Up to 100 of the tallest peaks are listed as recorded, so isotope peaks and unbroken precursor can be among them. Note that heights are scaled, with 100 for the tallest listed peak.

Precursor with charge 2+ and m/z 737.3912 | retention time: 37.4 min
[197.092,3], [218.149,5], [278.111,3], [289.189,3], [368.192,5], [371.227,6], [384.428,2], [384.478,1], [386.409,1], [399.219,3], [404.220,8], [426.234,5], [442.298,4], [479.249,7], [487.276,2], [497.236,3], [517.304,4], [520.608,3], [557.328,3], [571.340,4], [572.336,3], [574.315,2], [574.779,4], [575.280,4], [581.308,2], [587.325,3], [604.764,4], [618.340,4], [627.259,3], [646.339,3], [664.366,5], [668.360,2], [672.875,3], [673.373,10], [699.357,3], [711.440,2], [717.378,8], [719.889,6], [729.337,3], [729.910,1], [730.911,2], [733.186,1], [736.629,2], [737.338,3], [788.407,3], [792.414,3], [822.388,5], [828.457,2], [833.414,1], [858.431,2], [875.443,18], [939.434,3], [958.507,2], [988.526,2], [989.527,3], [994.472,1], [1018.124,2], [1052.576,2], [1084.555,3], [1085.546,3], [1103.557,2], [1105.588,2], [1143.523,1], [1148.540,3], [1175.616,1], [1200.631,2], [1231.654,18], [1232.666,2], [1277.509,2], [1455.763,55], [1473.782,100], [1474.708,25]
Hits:
  EIKDLSAAELQEK (99%)
PTMs: none
Calculated monoisotopic mass: 1472.7722 Da
Intensity explained: 47%
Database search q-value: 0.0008
Protein: Large ribosomal subunit protein uL29 (rpmC, A5FMZ2)
Protein's organism: Flavobacterium johnsoniae
Observed mass: 1472.768 Da
Fragment ions: 1473.782 precursor, 1231.654 y11, 875.443 y8, 717.378 y6, 404.220 y3, 479.249 b9++, 371.227 b3, 664.366 y12-NH3++, 517.304 y4, 788.407 y7, 672.875 y12++, 646.339 y5, 699.357 y6-H2O, 668.360 b6-H2O, 1103.557 y10, 1052.576 b10-H2O, 1232.666 y11 M+1, 828.457 b8, 988.526 y9, 858.431 y8-NH3

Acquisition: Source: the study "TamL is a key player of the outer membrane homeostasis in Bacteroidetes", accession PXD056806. Material from Flavobacterium johnsoniae was analysed. Sample details: medium: CYE medium. Digestion of the proteins employed trypsin. MS instrument: timsTOF Pro.